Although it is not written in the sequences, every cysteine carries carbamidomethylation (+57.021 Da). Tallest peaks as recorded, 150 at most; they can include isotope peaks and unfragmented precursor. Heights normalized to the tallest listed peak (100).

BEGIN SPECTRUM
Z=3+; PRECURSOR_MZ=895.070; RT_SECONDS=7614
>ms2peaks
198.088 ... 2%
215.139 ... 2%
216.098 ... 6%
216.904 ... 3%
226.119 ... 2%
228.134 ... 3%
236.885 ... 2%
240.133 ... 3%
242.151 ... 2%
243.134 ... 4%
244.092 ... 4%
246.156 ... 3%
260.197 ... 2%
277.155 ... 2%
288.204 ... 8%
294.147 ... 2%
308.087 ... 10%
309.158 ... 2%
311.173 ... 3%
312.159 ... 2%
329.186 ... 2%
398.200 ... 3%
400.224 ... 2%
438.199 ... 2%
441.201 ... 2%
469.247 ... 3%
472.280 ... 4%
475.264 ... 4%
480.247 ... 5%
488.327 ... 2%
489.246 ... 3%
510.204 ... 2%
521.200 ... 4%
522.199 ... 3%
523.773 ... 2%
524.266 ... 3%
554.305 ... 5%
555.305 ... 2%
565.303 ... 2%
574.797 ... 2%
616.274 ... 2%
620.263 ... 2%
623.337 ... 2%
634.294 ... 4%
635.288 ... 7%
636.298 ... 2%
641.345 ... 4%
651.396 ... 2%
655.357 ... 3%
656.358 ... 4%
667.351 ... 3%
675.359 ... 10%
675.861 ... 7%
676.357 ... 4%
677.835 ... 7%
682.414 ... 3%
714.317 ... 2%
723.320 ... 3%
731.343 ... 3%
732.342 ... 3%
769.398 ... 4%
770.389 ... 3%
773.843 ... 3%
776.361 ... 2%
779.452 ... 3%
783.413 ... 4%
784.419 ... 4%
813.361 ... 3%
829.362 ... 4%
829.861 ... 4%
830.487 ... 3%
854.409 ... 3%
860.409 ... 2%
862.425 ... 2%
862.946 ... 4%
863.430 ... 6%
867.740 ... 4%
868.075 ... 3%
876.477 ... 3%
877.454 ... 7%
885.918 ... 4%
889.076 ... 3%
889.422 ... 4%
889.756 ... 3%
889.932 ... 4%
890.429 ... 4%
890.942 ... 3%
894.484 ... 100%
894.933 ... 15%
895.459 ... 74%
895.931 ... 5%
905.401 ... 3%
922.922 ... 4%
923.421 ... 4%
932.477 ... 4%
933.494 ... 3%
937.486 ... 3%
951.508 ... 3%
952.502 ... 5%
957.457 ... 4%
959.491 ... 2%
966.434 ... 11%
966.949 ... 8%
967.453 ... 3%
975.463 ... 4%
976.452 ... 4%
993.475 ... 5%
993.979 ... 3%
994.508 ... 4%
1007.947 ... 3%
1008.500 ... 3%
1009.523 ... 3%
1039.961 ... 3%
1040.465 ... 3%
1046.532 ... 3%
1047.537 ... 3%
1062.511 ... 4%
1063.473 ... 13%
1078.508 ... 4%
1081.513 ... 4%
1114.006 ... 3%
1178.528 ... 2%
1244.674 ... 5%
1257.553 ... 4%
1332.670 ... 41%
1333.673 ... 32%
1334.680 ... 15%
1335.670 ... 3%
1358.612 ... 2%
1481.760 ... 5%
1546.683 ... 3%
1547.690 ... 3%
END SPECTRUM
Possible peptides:
#1 QSIEFM[+15.9949]SGLQTSTGHSAETGENEAR (very high, 99%)
PTMs: oxidation on M6
Matched intensity: 16%
Bonds covered: 15 of 24
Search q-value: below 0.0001
Protein match: Bromodomain-containing 7 (brd7, B0S7E1)
Marked peaks:
b2-H2O: 198.088
b2: 216.098
y2: 246.156
b3-H2O: 311.173
b3-NH3: 312.159
b3: 329.186
internal GLQT: 400.224
b4-NH3: 441.201
y4: 489.246
y12-H2O 2+: 620.263
y14-H2O 2+: 714.317
y14 2+: 723.320
y15 2+: 773.843
y7: 776.361
y16-NH3 2+: 829.362
y16-NH3 2+ 13C: 829.861
y17-NH3 2+: 885.918
precursor-H2O 3+: 889.076
y8: 905.401
y18 2+: 922.922
y18 2+ 13C: 923.421
y19-H2O 2+: 957.457
y19 2+: 966.434
y9: 976.452
y20 2+: 1039.961
y20 2+ 13C: 1040.465
y10: 1063.473
y12: 1257.553
y13: 1358.612
y15: 1546.683
y15 13C: 1547.690

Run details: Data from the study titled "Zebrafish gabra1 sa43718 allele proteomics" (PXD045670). Species sampled: Danio rerio. Proteomics of whole brain homogenates from zebrafish larvae carrying the gabra1 sa43718 nonsense allele compared with wildtype siblings. Pools of nine brains per genotype with two biological replicates were analysed to find proteins with abnormal expression after loss of gabra1 function. The proteins were cleaved with trypsin. The mass spectrometer used for acquisition was Q Exactive.